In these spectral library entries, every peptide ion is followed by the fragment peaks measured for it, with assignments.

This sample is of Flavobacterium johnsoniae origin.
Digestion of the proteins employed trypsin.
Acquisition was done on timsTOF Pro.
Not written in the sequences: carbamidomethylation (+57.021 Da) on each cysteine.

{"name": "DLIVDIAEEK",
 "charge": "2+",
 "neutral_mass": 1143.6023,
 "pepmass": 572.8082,
 "msms": [[803.415,100,"y7"],[704.346,56,"y6"],[916.495,38,"y8"],[476.234,25,"y4"],[589.318,13,"y5"],[405.196,7,"y3"],[342.202,6,"b3"],[429.196,5,"int. DIAE"],[657.309,4],[330.125,4],[528.261,4],[276.152,4,"y2"],[691.384,4],[459.227,4],[343.200,3],[543.282,3],[492.776,3],[296.191,3],[484.313,3],[451.214,3],[510.262,3],[328.148,3],[338.210,3],[328.189,2,"int. IVD"],[455.179,2],[916.521,2],[201.120,2,"a2"],[229.119,2,"b2"],[388.182,2],[705.400,2],[441.193,2],[447.160,2],[544.232,2],[942.509,2],[460.264,2],[529.225,2],[387.184,2,"y3-18"],[300.153,2,"int. DIA"],[514.294,2],[500.274,2],[641.353,2],[790.449,2],[406.229,2],[591.319,2],[819.443,2],[916.455,2],[934.524,2],[686.340,1,"y6-18"],[669.379,1,"b6"],[772.394,1],[1039.557,1],[540.265,1],[753.377,1],[898.495,1,"y8-18"],[805.600,1],[592.270,1],[755.434,1],[808.776,1],[330.197,1]]}
Est. probability: 99%

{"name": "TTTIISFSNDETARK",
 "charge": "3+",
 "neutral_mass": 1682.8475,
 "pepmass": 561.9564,
 "msms": [[1267.632,100,"y11"],[1481.755,88,"y13"],[1154.548,78,"y10"],[516.272,40],[741.382,33,"y13^2"],[475.296,23,"y4"],[690.850,21,"y12^2"],[501.192,17],[647.072,16],[920.447,16,"y8"],[625.310,15,"y11-18^2"],[516.598,15],[761.391,14],[721.872,13],[484.313,12],[583.800,12],[537.288,12],[601.812,12],[530.172,12],[792.909,11],[458.235,11,"int. ETAR"],[373.204,11],[517.300,11],[601.284,11],[389.231,10],[690.874,10],[428.179,10],[534.329,10],[579.275,10],[634.343,10],[286.140,10,"b3-18"],[416.830,10],[573.299,10],[840.437,10],[1269.648,10],[486.260,9],[537.310,9],[611.269,9],[1098.497,8],[479.138,8],[186.994,8],[920.424,8],[1155.587,8],[544.310,8],[735.345,8],[534.762,7],[573.257,7],[922.457,7],[286.183,7,"y2-17"],[468.251,7],[513.249,7],[719.356,7,"y6"],[318.140,7],[587.317,7,"y5-17"],[792.356,6],[1027.457,6],[635.236,6],[1078.503,6],[942.446,5],[570.262,5],[782.367,5],[463.054,5],[599.344,5,"b6-18"],[1252.599,5]]}
Est. probability: 99%

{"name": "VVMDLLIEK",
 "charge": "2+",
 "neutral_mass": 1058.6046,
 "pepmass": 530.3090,
 "msms": [[861.473,100,"y7"],[730.434,41,"y6"],[473.242,19,"int. MDLL"],[615.409,18,"y5"],[960.539,14,"y8"],[360.158,13,"int. MDL"],[389.239,11,"y3"],[863.502,8],[258.147,6,"y2-18"],[455.290,6,"int. DLLI"],[586.325,5],[573.318,4],[431.242,3,"y7^2"],[871.456,3],[343.231,3],[370.197,3],[398.242,3],[259.147,3],[631.363,3],[861.511,3],[775.367,3],[301.153,3],[584.278,3],[331.236,3],[445.214,3,"b4"],[474.270,3],[725.352,3],[342.202,3,"int. DLL"],[558.331,3],[569.332,3],[712.289,3],[992.513,3],[467.272,2],[639.382,2],[227.175,2,"int. LL"],[340.257,2,"int. LLI"],[343.152,2],[349.150,2],[716.373,2],[616.275,2],[429.225,2],[583.253,2],[829.446,2],[922.591,2],[686.407,2],[602.282,2],[713.418,2],[544.314,2],[715.386,2],[727.461,1],[736.977,1],[359.226,1],[489.208,1]]}
Est. probability: 99%

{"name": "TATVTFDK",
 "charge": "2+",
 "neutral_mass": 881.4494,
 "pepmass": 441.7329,
 "msms": [[510.257,100,"y4"],[710.372,60,"y6"],[609.328,52,"y5"],[720.356,37],[409.208,34,"y3"],[296.161,31,"y5-18^2"],[382.199,28,"y7-18^2"],[277.156,25],[226.114,24],[412.641,24],[365.175,23],[564.190,23],[256.127,23,"b3-18"],[438.284,23],[663.297,23],[782.399,23],[601.303,22],[656.342,21],[364.150,21,"int. TFD"],[655.352,20],[711.406,20],[664.215,20],[719.335,19],[737.235,19],[594.840,18],[703.328,18],[784.339,18],[511.293,18],[302.171,18,"int. TVT"],[611.253,18],[373.170,17],[276.139,16],[610.248,16],[648.370,16],[352.106,16],[432.226,16],[696.387,16],[605.305,16],[674.358,15],[712.369,15],[813.340,15],[492.239,15,"y4-18"],[638.309,15],[783.315,15],[262.140,14,"y2"],[670.289,12],[781.389,12],[749.367,11],[433.257,9],[763.394,8,"y7-18"],[512.600,7],[431.275,7],[432.677,7],[461.328,7],[284.156,6],[422.201,6],[417.661,5],[436.913,5],[730.321,5],[432.061,5]]}
Est. probability: 99%